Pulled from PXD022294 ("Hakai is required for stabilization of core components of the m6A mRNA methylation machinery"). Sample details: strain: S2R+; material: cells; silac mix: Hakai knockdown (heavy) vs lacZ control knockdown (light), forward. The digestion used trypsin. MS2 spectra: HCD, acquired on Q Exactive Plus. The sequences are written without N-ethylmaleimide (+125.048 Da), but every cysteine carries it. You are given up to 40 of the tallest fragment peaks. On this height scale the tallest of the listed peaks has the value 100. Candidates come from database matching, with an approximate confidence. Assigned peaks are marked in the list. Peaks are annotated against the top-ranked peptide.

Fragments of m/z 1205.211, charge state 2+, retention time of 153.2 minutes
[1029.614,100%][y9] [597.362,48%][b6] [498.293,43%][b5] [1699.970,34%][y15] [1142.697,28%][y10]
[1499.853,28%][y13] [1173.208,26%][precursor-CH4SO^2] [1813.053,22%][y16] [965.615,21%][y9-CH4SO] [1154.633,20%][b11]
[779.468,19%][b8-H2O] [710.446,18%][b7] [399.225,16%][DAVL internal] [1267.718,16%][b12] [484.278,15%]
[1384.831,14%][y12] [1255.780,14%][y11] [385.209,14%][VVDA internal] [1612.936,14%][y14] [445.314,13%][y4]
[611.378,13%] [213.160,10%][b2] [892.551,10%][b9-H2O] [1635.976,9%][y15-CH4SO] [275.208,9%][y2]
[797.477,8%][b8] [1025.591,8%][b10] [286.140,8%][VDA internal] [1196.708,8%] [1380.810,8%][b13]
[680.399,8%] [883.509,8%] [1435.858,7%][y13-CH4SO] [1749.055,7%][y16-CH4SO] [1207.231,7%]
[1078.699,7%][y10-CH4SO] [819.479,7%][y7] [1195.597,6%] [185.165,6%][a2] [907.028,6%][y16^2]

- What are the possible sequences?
    IVVDAVLSLDELLPLNM(ox)IGIKK, very high, 99%

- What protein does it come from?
  T-complex protein 1 subunit eta (CCT7, Q9VHL2), residues 177 to 198.

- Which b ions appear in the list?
  b2, b5, b6, b7, b8, b10, b11, b12 and b13.

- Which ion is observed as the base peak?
  m/z 1029.614 is assigned as y9, that is, the last 9 residues (PLNMIGIKK), charge 1+.

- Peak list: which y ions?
  y2, y4, y7, y9, y10, y11, y12, y13, y14, y15 and y16.